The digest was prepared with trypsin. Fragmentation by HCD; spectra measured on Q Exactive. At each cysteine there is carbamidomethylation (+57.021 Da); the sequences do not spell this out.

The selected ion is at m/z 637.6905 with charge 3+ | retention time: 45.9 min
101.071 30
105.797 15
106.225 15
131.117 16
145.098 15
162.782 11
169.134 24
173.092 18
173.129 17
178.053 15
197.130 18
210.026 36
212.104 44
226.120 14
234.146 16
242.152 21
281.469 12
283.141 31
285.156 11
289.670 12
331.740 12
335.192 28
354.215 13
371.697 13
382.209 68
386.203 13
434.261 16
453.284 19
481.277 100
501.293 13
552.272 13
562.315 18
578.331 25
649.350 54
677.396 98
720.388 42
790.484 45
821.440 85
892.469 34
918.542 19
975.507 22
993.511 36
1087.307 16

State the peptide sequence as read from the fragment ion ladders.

Precursor m/z 637.6905 at 3+ works out to 1910.050 Da neutral mass.

y ladder as read from the C-terminus, with water plus a proton (19.018) as the base:
y2 234.146: +215.128 = a gap that could be K + S
y3 335.192: +101.046 = T
y4 434.261: +99.069 = V
y5 562.315: +128.054 = Q
y6 649.350: +87.035 = S
y7 720.388: +71.038 = A
y8 821.440: +101.052 = T
y9 892.469: +71.029 = A
y10 993.511: +101.042 = T
Remainder from the last y ion to MH+: 917.55 = unidentified residues

Stepping through the b ions from the N-terminus, beginning from a proton (1.007):
b2 197.130: +196.123 = a gap that could be P + V
b4 382.209: +185.079 = a gap that could be A + N, or G + Q
b5 481.277: +99.068 = V
b6 578.331: +97.054 = P
b7 677.396: +99.065 = V
b8 790.484: +113.088 = L/I
b9 918.542: +128.058 = Q

Together the steps give (196.123 Da)(185.079 Da)VPVLQTATASQVT(215.128 Da), with each open stretch written as its mass. L = Leu or Ile.

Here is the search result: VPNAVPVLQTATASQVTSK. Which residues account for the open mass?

- VP: calculated 196.121, observed 196.123
- NA: calculated 185.080, observed 185.079
- SK: calculated 215.127, observed 215.128
Total: 1910.047 Da calculated, 1910.050 Da from the precursor.

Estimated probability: 0.98
Fragment assignments: imm Q = 101.071 | internal-TA-CO = 145.098 | a2 = 169.134 | internal-TA = 173.092 | b2 = 197.130 | internal-PN = 212.104 | y2 = 234.146 | internal-LQ = 242.152 | internal-PNA = 283.141 | internal-NAV = 285.156 | y3 = 335.192 | a4 = 354.215 | b4 = 382.209 | internal-ASQV = 386.203 | y4 = 434.261 | a5 = 453.284 | b5 = 481.277 | y5 = 562.315 | b6 = 578.331 | y6 = 649.350 | b7 = 677.396 | y7 = 720.388 | b8 = 790.484 | y8 = 821.440 | y9 = 892.469 | b9 = 918.542 | y10-H2O = 975.507 | y10 = 993.511